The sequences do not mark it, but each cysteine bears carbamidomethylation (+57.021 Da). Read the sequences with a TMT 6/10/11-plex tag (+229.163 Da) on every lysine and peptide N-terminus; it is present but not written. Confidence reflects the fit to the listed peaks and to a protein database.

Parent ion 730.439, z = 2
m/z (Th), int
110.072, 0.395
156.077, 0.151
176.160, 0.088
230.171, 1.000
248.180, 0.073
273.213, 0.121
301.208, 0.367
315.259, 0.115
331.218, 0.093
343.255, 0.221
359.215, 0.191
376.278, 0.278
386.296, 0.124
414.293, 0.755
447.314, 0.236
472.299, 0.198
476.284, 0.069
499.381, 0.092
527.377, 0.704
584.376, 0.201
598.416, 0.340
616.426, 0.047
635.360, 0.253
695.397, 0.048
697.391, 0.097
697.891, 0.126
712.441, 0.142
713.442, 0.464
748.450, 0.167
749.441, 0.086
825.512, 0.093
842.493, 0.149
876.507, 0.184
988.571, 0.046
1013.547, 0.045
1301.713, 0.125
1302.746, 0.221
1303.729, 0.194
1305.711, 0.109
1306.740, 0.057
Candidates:
  ELYIQHAK - high
Modifications: only the fixed ones
Formula: C62[13C]8H112N14[15N]2O17
Monoisotopic mass: 1458.8600 Da
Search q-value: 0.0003
From protein: Transcription factor A, mitochondrial (TFAM, Q00059)
Protein's organism: Homo sapiens
Precursor neutral mass: 1458.863 Da
Stretches of unproven order: none
Fragment assignments:
  230.171 intact tag
  110.072 Imm-H
  376.278 y1+
  635.360 b3+
  447.314 y2+
  584.376 y3+
  472.299 b2+
  359.215 b1+
  876.507 b5+
  748.450 b4+
  712.441 y4+
  825.512 y5+
  331.218 a1+
  695.397 y4-NH3+
  988.571 y6+
  1013.547 b6+

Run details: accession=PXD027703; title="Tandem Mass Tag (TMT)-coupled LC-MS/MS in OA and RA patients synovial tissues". The origin of the sample is Homo sapiens. Conditions of this sample: run type: fraction series; material: synovial tissue; mixed groups: rheumatoid arthritis pools and osteoarthritis pools; extract: high pH reversed-phase peptide fraction. Peptides were produced with trypsin as the protease. The peptide ions were fragmented by HCD; the mass spectrometer was Q Exactive.